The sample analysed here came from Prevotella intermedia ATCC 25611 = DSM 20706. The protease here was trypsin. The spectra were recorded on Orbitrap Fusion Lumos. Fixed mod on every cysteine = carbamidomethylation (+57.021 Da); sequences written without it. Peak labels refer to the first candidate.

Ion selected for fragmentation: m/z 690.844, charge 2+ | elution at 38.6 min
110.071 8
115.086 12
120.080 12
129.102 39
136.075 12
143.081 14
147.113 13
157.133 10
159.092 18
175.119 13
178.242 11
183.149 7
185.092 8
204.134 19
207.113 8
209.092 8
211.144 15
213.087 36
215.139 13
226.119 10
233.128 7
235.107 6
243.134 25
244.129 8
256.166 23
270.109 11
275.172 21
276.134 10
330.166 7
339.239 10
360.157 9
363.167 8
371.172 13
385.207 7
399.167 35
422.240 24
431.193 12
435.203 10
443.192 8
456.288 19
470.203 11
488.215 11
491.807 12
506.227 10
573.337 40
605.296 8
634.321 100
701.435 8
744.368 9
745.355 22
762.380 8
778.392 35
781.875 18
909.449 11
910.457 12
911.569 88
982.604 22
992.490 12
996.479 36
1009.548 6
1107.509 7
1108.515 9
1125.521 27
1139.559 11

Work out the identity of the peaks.
a2	115.086
Imm-F	120.080
y1-18	129.102
b2	143.081
y1	147.113
y2	204.134
b3	256.166
y3	275.172
int FAG	276.134
int IES	330.166
int PDF	360.157
int SFQ	363.167
b4	385.207
y4	422.240
int PDFA	431.193
int FQPD	488.215
y6	634.321
y7-18	744.368
y7-17	745.355
y7	762.380
y8	909.449
y8+i	910.457
y9	996.479
y10-18	1107.509
y10	1125.521

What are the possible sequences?
AAIESFQPDFAGK
Confidence: confident
Other contenders: -
Likely co-fragmented peptide: DKFDVPFVCGAK/2 at m/z 691.84, with b2 244.129, y4 435.203, b4 506.227, b5 605.296, y7 778.392, y9 992.490, b9 1108.515, y10 1139.559